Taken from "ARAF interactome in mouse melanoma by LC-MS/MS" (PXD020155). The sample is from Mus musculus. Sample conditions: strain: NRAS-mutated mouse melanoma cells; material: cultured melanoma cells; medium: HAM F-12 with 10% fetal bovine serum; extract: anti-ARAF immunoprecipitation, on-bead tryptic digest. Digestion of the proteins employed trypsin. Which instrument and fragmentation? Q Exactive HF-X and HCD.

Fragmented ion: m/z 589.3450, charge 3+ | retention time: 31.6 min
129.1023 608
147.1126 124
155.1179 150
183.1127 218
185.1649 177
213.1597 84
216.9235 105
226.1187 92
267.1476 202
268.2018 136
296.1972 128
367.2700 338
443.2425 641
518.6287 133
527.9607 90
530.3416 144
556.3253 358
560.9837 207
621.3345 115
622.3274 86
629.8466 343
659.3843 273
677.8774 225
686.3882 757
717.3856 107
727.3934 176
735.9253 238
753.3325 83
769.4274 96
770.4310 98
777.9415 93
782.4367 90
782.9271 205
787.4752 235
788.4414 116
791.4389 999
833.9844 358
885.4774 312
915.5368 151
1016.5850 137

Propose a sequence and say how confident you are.
VLT[Dehydrated]VINQTQKENLRK
Certainty: high, 90%
Alternative assignments: none in contention

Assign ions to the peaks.
129.1023 y1-H2O, 147.1126 y1, 185.1649 a2, 213.1597 b2, 268.2018 a3, 296.1972 b3, 518.6287 y13³⁺, 530.3416 y4, 556.3253 y14³⁺, 621.3345 y10-NH3²⁺, 629.8466 y10²⁺, 659.3843 y5, 677.8774 y11-NH3²⁺, 686.3882 y11²⁺, 735.9253 y12²⁺, 787.4752 y6, 833.9844 y14²⁺, 915.5368 y7, 1016.5850 y8